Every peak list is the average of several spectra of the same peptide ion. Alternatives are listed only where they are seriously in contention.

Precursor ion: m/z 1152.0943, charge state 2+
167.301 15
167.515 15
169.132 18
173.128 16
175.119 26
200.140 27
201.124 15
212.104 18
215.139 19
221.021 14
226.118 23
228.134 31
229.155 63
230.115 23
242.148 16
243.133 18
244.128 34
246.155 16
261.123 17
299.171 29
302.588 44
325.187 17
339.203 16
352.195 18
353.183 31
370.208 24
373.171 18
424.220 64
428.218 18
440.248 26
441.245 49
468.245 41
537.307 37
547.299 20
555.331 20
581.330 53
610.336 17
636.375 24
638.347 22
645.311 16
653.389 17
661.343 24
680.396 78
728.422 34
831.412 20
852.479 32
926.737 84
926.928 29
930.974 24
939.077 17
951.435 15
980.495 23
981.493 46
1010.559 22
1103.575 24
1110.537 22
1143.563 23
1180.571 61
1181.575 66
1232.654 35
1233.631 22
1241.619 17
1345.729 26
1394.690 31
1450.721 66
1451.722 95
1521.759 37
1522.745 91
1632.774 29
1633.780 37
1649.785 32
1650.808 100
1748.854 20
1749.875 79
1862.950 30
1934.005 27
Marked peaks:
y1	175.119
y2	246.155
y5	547.299
y9	981.493
y10	1110.537
y11	1181.575
y13	1394.690
y14	1451.722
y15	1522.745
y16	1650.808
y17	1749.875
y18	1862.950
y19	1934.005
b2	228.134
b3	299.171
b4	370.208
b5	441.245
b7	653.389
b9	852.479
y6-NH3	645.311
y16-H2O	1632.774
y16-NH3	1633.780
b4-H2O	352.195
b4-NH3	353.183
b5-NH3	424.220
b6-NH3	537.307
b7-NH3	636.375
a2	200.140
parent-NH3²⁺	1143.563
int. VAA	242.148
Candidates:
* QVAAALVQAGNVAEGYVN[+0.9840]GMLAR (good, 90%)
* QVAAALVQAGN[+0.9840]VAEGYVNGMLAR (speculative, 5%)
PTMs: deamidation on N18 | Elemental formula: C99H163N29O32S

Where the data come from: The sample was taken from Escherichia coli. Fragmentation technique: HCD.